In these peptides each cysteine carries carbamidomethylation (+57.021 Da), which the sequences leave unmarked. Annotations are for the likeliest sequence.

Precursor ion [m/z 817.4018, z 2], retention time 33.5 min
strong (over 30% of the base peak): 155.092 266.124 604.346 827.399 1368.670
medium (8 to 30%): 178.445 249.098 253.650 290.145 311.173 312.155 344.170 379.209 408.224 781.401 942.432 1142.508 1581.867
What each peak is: 290.145 -> y2 +DR, 827.399 -> y7, 942.432 -> y8 +D, 1142.508 -> y10 +EA, 1368.670 -> y12 +LL, 266.124 -> b2 +HQ, 379.209 -> b3 +L, 249.098 -> b2-NH3
Best candidate: HQLLEADISAHEDR
Confidence: probable, 90%
Share of listed intensity explained: 46%; Protein match: Spectrin alpha chain, non-erythrocytic 1 (SPTAN1, Q13813); Protein's organism: Homo sapiens; Neutral mass: 1632.789 Da

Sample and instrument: Organism of origin: Homo sapiens. Sample details: material: skin, hip; extract: cellular fraction (NaCl/CHAPS). Digestion of the proteins employed trypsin. Acquisition was done on LTQ Orbitrap Velos.